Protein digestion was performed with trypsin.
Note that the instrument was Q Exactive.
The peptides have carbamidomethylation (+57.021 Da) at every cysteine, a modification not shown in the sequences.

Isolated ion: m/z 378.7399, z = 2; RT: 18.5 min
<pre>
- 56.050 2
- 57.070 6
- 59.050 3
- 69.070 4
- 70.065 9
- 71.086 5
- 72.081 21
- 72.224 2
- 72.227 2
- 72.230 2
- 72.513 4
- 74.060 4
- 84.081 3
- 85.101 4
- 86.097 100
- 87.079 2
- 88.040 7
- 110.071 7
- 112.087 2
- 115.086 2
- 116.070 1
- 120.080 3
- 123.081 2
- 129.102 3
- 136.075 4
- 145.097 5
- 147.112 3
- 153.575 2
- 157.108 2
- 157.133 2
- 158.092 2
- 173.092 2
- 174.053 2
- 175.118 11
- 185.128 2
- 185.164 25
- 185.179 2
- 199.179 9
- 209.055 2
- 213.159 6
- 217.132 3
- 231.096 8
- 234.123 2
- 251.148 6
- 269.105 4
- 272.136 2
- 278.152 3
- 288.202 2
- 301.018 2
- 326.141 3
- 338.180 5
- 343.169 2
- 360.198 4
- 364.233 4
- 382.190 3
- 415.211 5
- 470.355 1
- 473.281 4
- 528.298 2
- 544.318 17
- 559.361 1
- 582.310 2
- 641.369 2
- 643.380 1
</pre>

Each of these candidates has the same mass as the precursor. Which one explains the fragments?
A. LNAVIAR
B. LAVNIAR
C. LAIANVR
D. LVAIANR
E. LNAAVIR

Chosen: D (LVAIANR).

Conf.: 99%
Fragment matches: Imm-L/I (86.097) | a2 (185.164) | Imm-V (72.081) | y5 (544.318) | y1 (175.118) | b2 (213.159) | y4 (473.281) | y3 (360.198) | int. AI (185.128) | Imm-R-NH3 (112.087) | y1-NH3 (158.092) | y3-NH3 (343.169) | int. AI-CO (157.133) | y2-NH3 (272.136) | y1-H2O (157.108) | y6 (643.380)